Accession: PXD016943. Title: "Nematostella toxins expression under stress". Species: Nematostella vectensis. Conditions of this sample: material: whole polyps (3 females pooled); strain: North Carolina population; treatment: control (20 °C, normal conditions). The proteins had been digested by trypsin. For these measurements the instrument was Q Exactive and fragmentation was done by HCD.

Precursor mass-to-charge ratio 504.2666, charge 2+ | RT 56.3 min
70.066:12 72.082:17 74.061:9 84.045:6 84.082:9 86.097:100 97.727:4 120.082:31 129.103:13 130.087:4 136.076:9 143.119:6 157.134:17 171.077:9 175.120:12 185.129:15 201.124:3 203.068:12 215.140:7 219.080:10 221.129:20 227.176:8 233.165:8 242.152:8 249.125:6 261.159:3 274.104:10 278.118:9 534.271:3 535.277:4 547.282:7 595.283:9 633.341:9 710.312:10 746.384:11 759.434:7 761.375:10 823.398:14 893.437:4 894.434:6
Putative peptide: LAIDQYER
Confidence: 0.99
Close rivals: n/a
Modifications: none
Elemental formula: C44H70N12O15
Monoisotopic mass: 1006.5084 Da
Precursor mass error: +10.2 ppm
Bonds covered: 5 of 7
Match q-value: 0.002
From protein: EGF-like domain-containing protein (NEMVEDRAFT_v1g213913, A7SKZ9)
Protein positions: 917-924
Peaks accounted for: 175.120 y1 | 595.283 y4 | 710.312 y5 | 823.398 y6 | 894.434 y7 | 185.129 b2 | 157.134 a2 | 84.045 immonium E-H2O | 86.097 immonium L/I | 136.076 immonium Y